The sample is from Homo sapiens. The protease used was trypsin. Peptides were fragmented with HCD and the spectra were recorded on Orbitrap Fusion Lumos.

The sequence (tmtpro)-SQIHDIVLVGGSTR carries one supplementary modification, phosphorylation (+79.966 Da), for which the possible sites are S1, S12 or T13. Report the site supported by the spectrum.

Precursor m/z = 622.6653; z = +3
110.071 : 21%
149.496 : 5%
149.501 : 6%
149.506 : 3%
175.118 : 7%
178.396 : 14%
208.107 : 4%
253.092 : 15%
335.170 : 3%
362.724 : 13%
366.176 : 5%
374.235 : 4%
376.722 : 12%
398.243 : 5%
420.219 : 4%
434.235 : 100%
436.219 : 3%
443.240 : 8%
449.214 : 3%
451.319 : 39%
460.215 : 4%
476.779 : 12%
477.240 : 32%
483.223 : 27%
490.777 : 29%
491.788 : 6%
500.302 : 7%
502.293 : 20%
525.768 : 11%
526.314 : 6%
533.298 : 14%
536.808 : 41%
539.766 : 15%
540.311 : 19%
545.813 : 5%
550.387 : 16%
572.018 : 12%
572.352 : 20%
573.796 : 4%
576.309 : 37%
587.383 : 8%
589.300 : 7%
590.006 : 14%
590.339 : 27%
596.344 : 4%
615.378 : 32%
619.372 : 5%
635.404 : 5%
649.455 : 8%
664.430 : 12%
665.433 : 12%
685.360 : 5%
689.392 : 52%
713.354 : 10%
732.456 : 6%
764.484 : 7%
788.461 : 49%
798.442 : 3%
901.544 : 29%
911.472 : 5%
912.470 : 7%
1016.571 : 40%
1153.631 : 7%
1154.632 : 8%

y7 at 689.392, y8 at 788.461 and y10 at 1016.571 can be explained by S1 but not by S12. The modification must be on S1, not on T13, to fit y7 at 689.392, y8 at 788.461 and y10 at 1016.571. The modified residue is S1: (tmtpro)-S(ph)QIHDIVLVGGSTR.

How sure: near certain, 99%
Peaks accounted for: 434.24 = b5-H3PO4^2+; 689.39 = y7; 788.46 = y8; 1016.57 = y10; 576.31 = y6; 477.24 = y5; 615.38 = b3-H3PO4; 490.78 = b6-H3PO4^2+; 901.54 = y9; 590.34 = precursor-H3PO4^3+ 13C; 483.22 = b5^2+; 110.07 = imm. H; 502.29 = b2-H3PO4; 540.31 = b7-H3PO4^2+; 539.77 = b6^2+; 253.09 = internal HD; 590.01 = precursor-H3PO4^3+; 376.72 = b4-H3PO4^2+; 713.35 = b3; 1154.63 = y11 13C; 589.30 = b7^2+; 1153.63 = y11; 175.12 = y1; 366.18 = internal IHD; 685.36 = a3; 460.22 = y5-NH3; 420.22 = y4